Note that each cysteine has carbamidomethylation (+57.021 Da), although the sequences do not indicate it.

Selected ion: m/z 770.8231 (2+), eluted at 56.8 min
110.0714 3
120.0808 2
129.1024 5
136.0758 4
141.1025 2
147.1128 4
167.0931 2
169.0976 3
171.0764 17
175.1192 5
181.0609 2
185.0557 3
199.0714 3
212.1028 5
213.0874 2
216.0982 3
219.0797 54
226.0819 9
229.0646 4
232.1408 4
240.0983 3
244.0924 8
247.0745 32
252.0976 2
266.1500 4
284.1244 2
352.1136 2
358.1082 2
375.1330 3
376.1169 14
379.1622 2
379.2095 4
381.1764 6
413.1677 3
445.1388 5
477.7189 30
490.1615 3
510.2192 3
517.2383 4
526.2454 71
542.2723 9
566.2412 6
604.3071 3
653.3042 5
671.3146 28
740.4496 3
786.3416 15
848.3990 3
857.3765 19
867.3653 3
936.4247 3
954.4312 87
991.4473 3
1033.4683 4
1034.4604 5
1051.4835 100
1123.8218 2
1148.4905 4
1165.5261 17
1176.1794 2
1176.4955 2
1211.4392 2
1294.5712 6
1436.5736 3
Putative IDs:
1. DMENPPADEYFGR, 99%
Formula: C66H93N17O24S
Calculated monoisotopic mass: 1539.6300 Da
Precursor error: +1.1 ppm
Bonds covered: 11 of 12
Matched peaks: 120.0808: immonium F; 136.0758: immonium Y; 141.1025: PA-CO internal; 169.0976: PA internal; 175.1192: y1; 212.1028: NP internal; 216.0982: EN-CO internal; 219.0797: a2; 226.0819: EN-H2O internal; 229.0646: b2-H2O; 232.1408: y2; 244.0924: EN internal; 247.0745: b2; 266.1500: PPA internal; 284.1244: PAD internal; 358.1082: b3-H2O; 375.1330: MEN internal; 376.1169: b3; 379.2095: y3; 381.1764: PPAD internal; 413.1677: PADE internal; 477.7189: y8 2+; 490.1615: b4; 510.2192: PPADE internal; 517.2383: y9-H2O 2+; 526.2454: y9 2+; 542.2723: y4; 653.3042: y5-H2O; 671.3146: y5; 786.3416: y6; 857.3765: y7; 936.4247: y8-H2O; 954.4312: y8; 1033.4683: y9-H2O; 1034.4604: y9-NH3; 1051.4835: y9; 1148.4905: y10-NH3; 1165.5261: y10; 1294.5712: y11

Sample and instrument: The sample comes from Homo sapiens. Sample conditions: clinical group: histologically normal; time: adult; material: urinary bladder; extract: SDS-PAGE gel protein fractionation; method: gel fractionation, LTQ Orbitrap Elite; fraction: 21. Ion dissociation was performed by HCD.